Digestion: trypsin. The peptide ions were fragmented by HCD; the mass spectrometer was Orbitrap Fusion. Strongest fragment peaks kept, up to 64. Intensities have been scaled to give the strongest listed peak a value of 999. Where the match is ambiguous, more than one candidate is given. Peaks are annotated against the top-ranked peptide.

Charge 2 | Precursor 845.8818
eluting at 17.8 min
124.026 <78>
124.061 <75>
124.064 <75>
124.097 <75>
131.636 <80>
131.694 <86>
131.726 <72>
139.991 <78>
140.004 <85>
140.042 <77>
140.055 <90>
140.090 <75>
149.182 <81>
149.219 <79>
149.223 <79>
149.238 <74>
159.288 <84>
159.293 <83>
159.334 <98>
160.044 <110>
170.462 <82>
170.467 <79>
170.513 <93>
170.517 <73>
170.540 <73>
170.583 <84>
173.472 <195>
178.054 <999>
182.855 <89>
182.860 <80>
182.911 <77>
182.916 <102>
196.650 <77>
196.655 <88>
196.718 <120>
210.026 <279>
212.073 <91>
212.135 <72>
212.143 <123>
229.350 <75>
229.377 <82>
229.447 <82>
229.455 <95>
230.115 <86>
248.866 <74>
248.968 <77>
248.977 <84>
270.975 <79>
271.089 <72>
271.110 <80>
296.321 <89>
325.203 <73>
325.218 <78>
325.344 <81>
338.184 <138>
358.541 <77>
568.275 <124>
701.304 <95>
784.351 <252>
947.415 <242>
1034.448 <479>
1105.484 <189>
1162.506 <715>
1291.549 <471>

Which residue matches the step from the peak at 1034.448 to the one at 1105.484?
The gap is 71.036, which matches alanine (A), residue mass 71.037.

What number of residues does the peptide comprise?
It has 15 residues.

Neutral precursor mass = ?
1689.749 Da, calculated as (m/z − 1.00728) × 2.

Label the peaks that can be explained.
* 338.184 = y2
* 568.275 = y4
* 701.304 = y12-H2O^2
* 784.351 = y6
* 947.415 = y7
* 1034.448 = y8
* 1105.484 = y9
* 1162.506 = y10
* 1291.549 = y11

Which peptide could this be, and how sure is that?
IGTQEGASYSETEYR
Confidence: very strong, 99%

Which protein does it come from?
Putative tetracenomycin polyketide synthesis 8-O-methyltransferase (tcmO, Q1Q4M5, Kuenenia stuttgartiensis), residues 292 to 306.